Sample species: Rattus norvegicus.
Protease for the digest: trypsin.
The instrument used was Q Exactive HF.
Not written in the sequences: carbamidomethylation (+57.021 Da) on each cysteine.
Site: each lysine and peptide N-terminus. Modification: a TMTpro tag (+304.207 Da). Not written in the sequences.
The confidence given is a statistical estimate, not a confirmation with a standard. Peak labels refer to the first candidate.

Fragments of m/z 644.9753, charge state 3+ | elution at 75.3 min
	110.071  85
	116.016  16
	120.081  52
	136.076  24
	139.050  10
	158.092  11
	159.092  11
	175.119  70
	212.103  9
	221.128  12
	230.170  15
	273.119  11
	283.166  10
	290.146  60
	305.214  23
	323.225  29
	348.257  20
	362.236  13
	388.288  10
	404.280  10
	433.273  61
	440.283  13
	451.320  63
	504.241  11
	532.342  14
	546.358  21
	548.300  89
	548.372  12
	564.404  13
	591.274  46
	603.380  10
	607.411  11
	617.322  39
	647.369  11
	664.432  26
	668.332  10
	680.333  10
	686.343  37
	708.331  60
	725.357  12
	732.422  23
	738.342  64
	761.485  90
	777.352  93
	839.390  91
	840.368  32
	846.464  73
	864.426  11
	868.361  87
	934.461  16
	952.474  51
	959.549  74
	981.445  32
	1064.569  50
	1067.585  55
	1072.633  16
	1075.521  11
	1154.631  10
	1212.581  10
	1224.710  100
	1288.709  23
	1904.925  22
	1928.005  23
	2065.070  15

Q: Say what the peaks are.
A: {"y1 +R": 175.119, "y2 +D": 290.146, "y4 +VD": 504.241, "y5 +S": 591.274, "y6 +F": 738.342, "y7 +T": 839.390, "y8 +L": 952.474, "b1 +G": 362.236, "b2 +A": 433.273, "b3 +D": 548.300, "b4 +C": 708.331, "b5 +C": 868.361, "b6 +L": 981.445, "y1-17": 158.092, "y2-17": 273.119, "y8-18": 934.461, "a4": 680.333, "a5": 840.368, "Imm-F": 120.081, "whole tag": 305.214}

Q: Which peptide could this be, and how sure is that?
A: GADCCLLTFSVDDR (99%)